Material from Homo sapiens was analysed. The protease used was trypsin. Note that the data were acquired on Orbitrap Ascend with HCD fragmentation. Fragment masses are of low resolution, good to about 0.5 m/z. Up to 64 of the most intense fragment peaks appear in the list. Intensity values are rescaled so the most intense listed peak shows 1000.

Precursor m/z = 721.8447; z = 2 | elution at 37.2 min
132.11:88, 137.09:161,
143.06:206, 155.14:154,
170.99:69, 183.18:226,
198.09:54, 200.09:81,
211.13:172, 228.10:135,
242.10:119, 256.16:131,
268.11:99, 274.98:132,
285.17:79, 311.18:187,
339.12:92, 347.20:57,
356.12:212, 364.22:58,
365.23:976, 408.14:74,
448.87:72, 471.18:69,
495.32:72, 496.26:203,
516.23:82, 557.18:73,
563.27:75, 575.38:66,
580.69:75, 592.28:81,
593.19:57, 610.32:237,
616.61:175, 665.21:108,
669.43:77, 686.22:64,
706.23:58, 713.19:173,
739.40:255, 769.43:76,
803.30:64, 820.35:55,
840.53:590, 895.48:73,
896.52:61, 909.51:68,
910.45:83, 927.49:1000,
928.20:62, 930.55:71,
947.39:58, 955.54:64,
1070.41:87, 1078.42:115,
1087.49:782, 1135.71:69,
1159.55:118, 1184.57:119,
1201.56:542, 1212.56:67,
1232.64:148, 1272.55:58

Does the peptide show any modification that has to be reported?
Yes, it has carbamidomethylation on C5 and a heavy SILAC label on K13.

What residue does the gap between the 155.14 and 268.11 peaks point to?
Measured gap 112.97 versus residue mass 113.08: a match to leucine or isoleucine (L/I).

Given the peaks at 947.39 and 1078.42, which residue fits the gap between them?
Subtraction gives 131.03, which matches the residue mass of methionine (M) (131.04).

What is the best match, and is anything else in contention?
AGLNC[Carbamidomethyl]STENMPIK[Label:13C(6)15N(2)]
Reliability: 99%
Alternatives: none found

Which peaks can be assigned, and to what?
155.14 is y1 | 268.11 is y2 | 365.23 is y3 | 496.26 is y4 | 610.32 is y5 | 739.40 is y6 | 840.53 is y7 | 927.49 is y8 | 1087.49 is y9 | 1201.56 is y10 | 242.10 is b3 | 356.12 is b4 | 516.23 is b5 | 947.39 is b9 | 1078.42 is b10 | 137.09 is y1-18 | 347.20 is y3-18 | 909.51 is y8-18 | 910.45 is y8-17 | 1070.41 is y9-17 | 1184.57 is y10-17 | 339.12 is b4-17 | 592.28 is y5-18 or y10-18^2